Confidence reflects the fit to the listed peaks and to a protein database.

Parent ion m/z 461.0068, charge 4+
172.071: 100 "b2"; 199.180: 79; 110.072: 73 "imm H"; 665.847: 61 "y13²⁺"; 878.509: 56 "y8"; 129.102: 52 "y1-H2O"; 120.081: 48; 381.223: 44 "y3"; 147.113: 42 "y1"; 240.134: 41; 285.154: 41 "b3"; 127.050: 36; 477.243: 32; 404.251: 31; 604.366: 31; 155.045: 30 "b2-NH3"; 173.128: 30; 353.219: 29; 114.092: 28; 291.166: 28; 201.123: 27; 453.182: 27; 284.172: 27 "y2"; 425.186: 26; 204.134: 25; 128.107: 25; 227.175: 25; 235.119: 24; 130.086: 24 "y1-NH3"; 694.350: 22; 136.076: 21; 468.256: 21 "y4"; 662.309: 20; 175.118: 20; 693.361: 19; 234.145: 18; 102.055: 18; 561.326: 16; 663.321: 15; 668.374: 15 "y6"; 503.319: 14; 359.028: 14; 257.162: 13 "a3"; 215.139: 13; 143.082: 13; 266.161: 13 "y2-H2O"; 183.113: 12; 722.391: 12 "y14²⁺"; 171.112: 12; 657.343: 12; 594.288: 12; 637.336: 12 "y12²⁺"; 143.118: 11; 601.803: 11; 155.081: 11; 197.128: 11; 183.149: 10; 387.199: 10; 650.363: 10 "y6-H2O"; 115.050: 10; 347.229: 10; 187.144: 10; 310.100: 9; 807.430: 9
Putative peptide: GNLLLGGSNHPLSISPHK (confident, 99%)
Mods: none; Formula: C81H133N25O24; Precursor neutral mass: 1839.998 Da

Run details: Material from Drosophila melanogaster was analysed. The protease here was trypsin. Note that the data were acquired on Q Exactive with HCD fragmentation.